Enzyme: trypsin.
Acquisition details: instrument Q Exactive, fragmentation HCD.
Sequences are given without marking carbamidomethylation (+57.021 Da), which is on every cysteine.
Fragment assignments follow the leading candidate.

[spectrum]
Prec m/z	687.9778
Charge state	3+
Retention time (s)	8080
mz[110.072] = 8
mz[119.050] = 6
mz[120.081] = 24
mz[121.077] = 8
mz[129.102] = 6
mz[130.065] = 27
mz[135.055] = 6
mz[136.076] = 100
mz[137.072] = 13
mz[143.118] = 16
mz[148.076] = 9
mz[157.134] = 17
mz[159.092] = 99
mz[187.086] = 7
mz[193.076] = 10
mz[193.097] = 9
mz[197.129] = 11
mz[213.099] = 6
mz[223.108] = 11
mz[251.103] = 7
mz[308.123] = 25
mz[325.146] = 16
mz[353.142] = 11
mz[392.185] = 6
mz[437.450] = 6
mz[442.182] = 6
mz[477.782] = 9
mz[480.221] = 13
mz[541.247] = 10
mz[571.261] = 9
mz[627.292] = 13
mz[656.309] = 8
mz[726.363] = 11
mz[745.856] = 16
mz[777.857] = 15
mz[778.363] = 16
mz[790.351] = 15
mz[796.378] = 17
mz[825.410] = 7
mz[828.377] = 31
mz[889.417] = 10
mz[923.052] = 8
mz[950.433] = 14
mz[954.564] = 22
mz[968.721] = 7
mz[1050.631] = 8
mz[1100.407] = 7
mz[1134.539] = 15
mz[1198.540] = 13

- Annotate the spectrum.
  {"480.221": "y4", "627.292": "y5", "790.351": "y6", "889.417": "y7", "571.261": "y9(2+)", "1198.540": "y10", "656.309": "y11(2+)", "777.857": "y14(2+)", "828.377": "y15(2+)", "1134.539": "y10-CH4SO", "745.856": "y14-CH4SO(2+)", "796.378": "y15-CH4SO(2+)", "193.097": "a2", "110.072": "imm(H)", "120.081": "imm(F)", "136.076": "imm(Y)", "159.092": "imm(W)", "778.363": "y14(2+)+i"}

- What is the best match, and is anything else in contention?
  YGWTGGEIGHDVYFSM(ox)AR
Probability: 99%

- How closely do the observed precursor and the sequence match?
  The calculated m/z comes out at 687.9756, for an error of +3.2 ppm.

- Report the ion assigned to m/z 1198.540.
  It is y10 at m/z 1198.540: the last 10 residues (GHDVYFSMAR), charge 1+.

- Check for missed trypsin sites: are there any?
  No.